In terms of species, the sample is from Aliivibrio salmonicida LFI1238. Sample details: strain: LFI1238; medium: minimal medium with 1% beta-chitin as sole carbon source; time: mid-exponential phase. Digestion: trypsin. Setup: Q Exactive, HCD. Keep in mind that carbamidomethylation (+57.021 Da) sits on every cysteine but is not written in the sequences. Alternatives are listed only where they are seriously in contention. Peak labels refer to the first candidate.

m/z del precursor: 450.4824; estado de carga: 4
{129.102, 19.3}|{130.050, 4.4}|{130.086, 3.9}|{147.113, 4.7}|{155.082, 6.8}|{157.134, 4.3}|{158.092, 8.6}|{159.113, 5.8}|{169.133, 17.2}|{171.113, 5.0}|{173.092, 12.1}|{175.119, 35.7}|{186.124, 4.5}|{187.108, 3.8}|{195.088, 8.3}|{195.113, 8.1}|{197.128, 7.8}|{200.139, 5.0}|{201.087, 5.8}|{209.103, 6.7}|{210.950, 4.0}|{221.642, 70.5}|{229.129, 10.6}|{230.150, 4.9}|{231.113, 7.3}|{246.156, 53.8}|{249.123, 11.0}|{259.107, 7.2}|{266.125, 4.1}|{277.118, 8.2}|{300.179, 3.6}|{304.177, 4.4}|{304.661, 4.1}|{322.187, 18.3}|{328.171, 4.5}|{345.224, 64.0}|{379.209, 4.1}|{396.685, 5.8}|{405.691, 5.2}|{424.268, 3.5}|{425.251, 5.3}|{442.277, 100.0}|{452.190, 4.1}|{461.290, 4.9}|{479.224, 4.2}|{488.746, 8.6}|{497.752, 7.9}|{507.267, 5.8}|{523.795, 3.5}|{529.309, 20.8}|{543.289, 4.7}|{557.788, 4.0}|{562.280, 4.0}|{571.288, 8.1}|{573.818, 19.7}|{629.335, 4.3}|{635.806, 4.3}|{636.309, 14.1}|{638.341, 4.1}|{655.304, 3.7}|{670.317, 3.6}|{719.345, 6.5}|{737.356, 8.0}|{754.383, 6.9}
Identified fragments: 175.119 y1 +R | 246.156 y2 +A | 345.224 y3 +V | 442.277 y4 +P | 221.642 y4^2+ | 529.309 y5 +S | 322.187 b3 +LAH | 379.209 b4 +G | 507.267 b6 +AG | 636.309 b7 +E | 737.356 b8 +T | 497.752 b10^2+ +KE | 571.288 b11^2+ +F | 635.806 b12^2+ +E | 158.092 y1-NH3 | 229.129 y2-NH3 | 424.268 y4-H2O | 425.251 y4-NH3 | 304.177 b3-H2O | 719.345 b8-H2O | 488.746 b10-H2O^2+ | 562.280 b11-H2O^2+ | 670.317 b13-H2O^2+ | 157.134 a2 | 169.133 int. PV-CO | 171.113 int. VA | 195.088 int. HG | 197.128 int. PV | 209.103 int. AH | 230.150 int. TK | 249.123 int. EF-CO | 259.107 int. EF-H2O | 266.125 int. AHG | 277.118 int. EF
Call: LAHGAGETKEFESPVAR (99%)
Mods: none; Elemental formula: C78H123N23O26; Calculated mass: 1797.9010 Da; Bond coverage: 12 of 16; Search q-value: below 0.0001; Neutral mass: 1797.900 Da